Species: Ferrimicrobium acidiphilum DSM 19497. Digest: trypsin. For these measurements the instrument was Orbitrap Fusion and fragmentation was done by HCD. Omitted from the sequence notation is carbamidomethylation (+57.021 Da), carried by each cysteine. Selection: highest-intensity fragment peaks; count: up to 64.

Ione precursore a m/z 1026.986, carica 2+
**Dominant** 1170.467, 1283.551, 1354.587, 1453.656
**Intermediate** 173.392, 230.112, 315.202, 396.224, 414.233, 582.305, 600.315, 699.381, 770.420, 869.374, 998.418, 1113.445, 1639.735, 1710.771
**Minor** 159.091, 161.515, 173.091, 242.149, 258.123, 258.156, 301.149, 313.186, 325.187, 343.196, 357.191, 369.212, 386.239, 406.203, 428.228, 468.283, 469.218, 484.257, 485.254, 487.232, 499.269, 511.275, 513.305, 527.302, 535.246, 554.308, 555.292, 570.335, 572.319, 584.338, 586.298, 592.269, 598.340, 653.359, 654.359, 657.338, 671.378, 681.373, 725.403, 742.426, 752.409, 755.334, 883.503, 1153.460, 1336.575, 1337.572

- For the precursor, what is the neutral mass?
  Taking the proton mass 1.00728 off the m/z and then multiplying by 2 gives 2051.957 Da.

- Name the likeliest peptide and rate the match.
    TAGIAWVAIGDENYGEGSSR - 99%

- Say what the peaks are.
  immonium W 159.09; b2+ 173.09; b3+ 230.11; internal AGI 242.15; internal AW 258.12; internal AGIA 313.19; a4+ 315.20; b4-H2O+ 325.19; b4+ 343.20; internal AWV 357.19; a5+ 386.24; b5-H2O+ 396.22; y4+ 406.20; b5+ 414.23; internal GIAW 428.23; y5+ 535.25; a6+ 572.32; b6-H2O+ 582.31; y6+ 592.27; b6+ 600.32; b7-H2O+ 681.37; b7+ 699.38; a8+ 742.43; b8-H2O+ 752.41; y7+ 755.33; b8+ 770.42; y8+ 869.37; b9+ 883.50; y9+ 998.42; y10+ 1113.45; y11+ 1170.47; y12+ 1283.55; y13-H2O+ 1336.58; y13-H2O+ iso1 1337.57; y13+ 1354.59; y14+ 1453.66; y15+ 1639.74; y16+ 1710.77

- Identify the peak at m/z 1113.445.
  The peak at m/z 1113.445 comes from y10+, that is, the last 10 residues (DENYGEGSSR), charge 1+.

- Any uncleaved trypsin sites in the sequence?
  No site was missed.